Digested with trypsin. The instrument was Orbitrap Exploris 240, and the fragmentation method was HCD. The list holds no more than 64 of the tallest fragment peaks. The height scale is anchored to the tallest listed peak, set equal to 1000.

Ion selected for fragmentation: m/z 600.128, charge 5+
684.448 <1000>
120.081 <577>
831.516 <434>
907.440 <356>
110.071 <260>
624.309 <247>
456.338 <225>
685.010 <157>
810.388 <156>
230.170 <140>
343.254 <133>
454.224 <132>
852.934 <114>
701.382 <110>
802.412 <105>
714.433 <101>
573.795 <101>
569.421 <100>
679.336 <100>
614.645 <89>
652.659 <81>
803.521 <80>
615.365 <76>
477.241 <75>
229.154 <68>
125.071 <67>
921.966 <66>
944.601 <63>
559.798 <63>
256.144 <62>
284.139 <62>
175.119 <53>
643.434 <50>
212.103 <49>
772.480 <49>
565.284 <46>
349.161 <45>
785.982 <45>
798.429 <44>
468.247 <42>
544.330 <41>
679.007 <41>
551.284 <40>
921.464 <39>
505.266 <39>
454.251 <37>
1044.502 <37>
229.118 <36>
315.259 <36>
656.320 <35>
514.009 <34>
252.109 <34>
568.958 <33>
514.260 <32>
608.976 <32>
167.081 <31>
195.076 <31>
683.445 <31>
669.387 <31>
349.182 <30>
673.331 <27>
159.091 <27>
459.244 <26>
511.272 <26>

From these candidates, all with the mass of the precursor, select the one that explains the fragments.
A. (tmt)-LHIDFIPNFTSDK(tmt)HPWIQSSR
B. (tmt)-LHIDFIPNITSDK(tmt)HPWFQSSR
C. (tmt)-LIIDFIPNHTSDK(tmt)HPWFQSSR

(tmt)-LIIDFIPNHTSDK(tmt)HPWFQSSR, listed as C. The matched b and y ions number 4 for A, 14 for B and 23 for C.

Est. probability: 99%
Peaks accounted for: 110.071 (H immonium); 120.081 (F immonium); 159.091 (W immonium); 175.119 (y1); 212.103 (PN internal); 229.118 (ID internal); 230.170 (whole tag); 252.109 (NH internal); 256.144 (PW-CO internal); 284.139 (PW internal); 315.259 (a1); 343.254 (b1); 349.161 (PNH internal); 349.182 (y3); 454.224 (y7 2+); 456.338 (b2); 477.241 (y4); 568.958 (y12 3+); 569.421 (b3); 614.645 (y13 3+); 624.309 (y5); 652.659 (y14 3+); 684.448 (b4); 685.010 (y15 3+); 701.382 (y9 2+); 798.429 (b12 2+); 802.412 (y11 2+); 803.521 (a5); 810.388 (y6); 831.516 (b5); 852.934 (y12 2+); 907.440 (y7); 921.464 (y13 2+); 921.966 (y13 2+ 13C); 944.601 (b6); 1044.502 (y8)
Probable second peptide in the scan: (tmt)-LGGSAVISLEGK(tmt)PL (3+, m/z 600.37): 229.154 (y2); 544.330 (b4); 615.365 (b5); 643.434 (y4); 714.433 (b6); 772.480 (y5)